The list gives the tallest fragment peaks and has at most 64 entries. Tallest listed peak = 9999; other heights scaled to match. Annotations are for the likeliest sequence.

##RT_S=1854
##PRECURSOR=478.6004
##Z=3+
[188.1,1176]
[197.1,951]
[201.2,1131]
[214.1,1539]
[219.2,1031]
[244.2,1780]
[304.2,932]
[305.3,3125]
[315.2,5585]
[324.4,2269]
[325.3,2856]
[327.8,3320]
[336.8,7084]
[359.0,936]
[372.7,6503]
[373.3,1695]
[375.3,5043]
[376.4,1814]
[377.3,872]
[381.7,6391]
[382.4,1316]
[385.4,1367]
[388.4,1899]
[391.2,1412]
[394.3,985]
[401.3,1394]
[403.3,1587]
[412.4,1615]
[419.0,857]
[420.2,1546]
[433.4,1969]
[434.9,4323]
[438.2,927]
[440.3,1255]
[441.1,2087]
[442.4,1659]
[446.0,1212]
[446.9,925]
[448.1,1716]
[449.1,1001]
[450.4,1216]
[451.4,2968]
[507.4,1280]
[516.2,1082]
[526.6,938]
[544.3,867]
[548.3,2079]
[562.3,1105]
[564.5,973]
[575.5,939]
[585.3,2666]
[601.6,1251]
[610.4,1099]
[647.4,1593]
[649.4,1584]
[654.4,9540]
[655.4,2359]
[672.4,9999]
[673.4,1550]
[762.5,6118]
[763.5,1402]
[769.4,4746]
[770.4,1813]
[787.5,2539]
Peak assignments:
  197.1 b2-H2O
  304.2 y2
  324.4 b3++
  336.8 y6++
  381.7 b4++
  394.3 y7++
  403.3 y3
  575.5 y5
  610.4 y8++
  647.4 b3
  672.4 y6
  673.4 y6 iso1
  762.5 b4
  763.5 b4 iso1
  787.5 y7
Candidate: [Acetyl]-ATK[iTRAQ8plex]DPTAVER
ID confidence: 95%
PTMs: acetylation on the N-terminus and an iTRAQ 8-plex tag on K3
Theoretical neutral mass: 1432.7829 Da
Bonds covered: 6 of 9
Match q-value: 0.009
From protein: RUN and FYVE domain containing 2 (Rufy2, A0A0G2K4D6)
Position in protein: 133-142
Precursor neutral mass: 1432.779 Da
Order not shown by the fragments: A1-T2, T6-A7, E9-R10

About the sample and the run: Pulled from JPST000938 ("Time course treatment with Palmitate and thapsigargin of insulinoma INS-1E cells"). Source organism: Rattus rattus. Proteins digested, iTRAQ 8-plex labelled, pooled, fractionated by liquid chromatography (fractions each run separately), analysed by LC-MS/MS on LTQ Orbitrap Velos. The protein sample was treated with trypsin for digestion. The instrument was LTQ Orbitrap Velos, and the fragmentation method was CID. Fragment m/z values are accurate only to about 0.5.